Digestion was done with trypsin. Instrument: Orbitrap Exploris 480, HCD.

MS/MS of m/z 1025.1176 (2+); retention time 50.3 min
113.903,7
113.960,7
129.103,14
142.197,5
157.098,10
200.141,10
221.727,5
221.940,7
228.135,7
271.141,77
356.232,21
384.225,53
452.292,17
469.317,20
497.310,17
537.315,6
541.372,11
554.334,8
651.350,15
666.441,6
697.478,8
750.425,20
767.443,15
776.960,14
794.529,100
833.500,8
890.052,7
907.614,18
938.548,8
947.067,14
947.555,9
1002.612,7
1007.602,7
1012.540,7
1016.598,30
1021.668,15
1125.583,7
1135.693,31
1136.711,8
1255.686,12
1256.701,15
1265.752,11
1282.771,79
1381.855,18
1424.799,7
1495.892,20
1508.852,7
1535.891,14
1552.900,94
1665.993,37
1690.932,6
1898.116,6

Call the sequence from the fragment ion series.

Charge 2+ and m/z 1025.1176 put the neutral mass of the precursor at 2048.221 Da.

We read the y series from the C-terminus, starting from water plus a proton (19.018):
y ion 541.372: +522.354 = a gap (residues unknown)
y ion 697.478: +156.106 = R
y ion 794.529: +97.051 = P
y ion 907.614: +113.085 = L/I
y ion 1021.668: +114.054 = N
y ion 1135.693: +114.025 = N
y ion 1282.771: +147.078 = F
y ion 1381.855: +99.084 = V
y ion 1495.892: +114.037 = N
y ion 1552.900: +57.008 = G
y ion 1665.993: +113.093 = L/I
From the end of the y ladder to the whole peptide (MH+): 383.23 = a gap (residues unknown)

The b series goes from the N-terminus, and its starting value is a proton (1.007):
b ion 157.098: +156.091 = perhaps R, or G + V (order unknown)
b ion 271.141: +114.043 = N
b ion 384.225: +113.084 = L/I
b ion 497.310: +113.085 = L/I
b ion 554.334: +57.024 = G
b ion 767.443: +213.109 = perhaps G + R, or N + V (order unknown)
b ion 1255.686: +488.243 = a gap (residues unknown)
b ion 1508.852: +253.166 = perhaps P + R (order unknown)
Step from the final b ion to the whole peptide (MH+ - H2O): 522.37 = a gap (residues unknown)

Together the steps give [gap 156.091]NLLGNVFNNLPR[gap 522.354], with each open stretch written as its mass. I and L are not distinguished.

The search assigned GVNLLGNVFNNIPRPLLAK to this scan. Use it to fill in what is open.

- GV: calculated 156.090, observed 156.091
- PLLAK: calculated 522.353, observed 522.354
The whole peptide comes to 2048.189 Da, against 2048.221 measured.

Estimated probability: 0.90
Annotated peaks:
* 129.103 = a2+
* 157.098 = b2+
* 200.141 = y2-H2O+
* 228.135 = internal NL
* 271.141 = b3+
* 356.232 = a4+
* 384.225 = b4+
* 469.317 = a5+
* 497.310 = b5+
* 537.315 = b6-NH3+
* 541.372 = y5+
* 554.334 = b6+
* 651.350 = b7-NH3+
* 697.478 = y6+
* 750.425 = b8-NH3+
* 767.443 = b8+
* 776.960 = y14++
* 794.529 = y7+
* 833.500 = y15++
* 890.052 = y16++
* 907.614 = y8+
* 938.548 = y17-NH3++
* 947.067 = y17++
* 1016.598 = prec-NH3++
* 1021.668 = y9+
* 1125.583 = b11-NH3+
* 1135.693 = y10+
* 1255.686 = b12+
* 1265.752 = y11-NH3+
* 1282.771 = y11+
* 1381.855 = y12+
* 1495.892 = y13+
* 1508.852 = b14+
* 1535.891 = y14-NH3+
* 1552.900 = y14+
* 1665.993 = y15+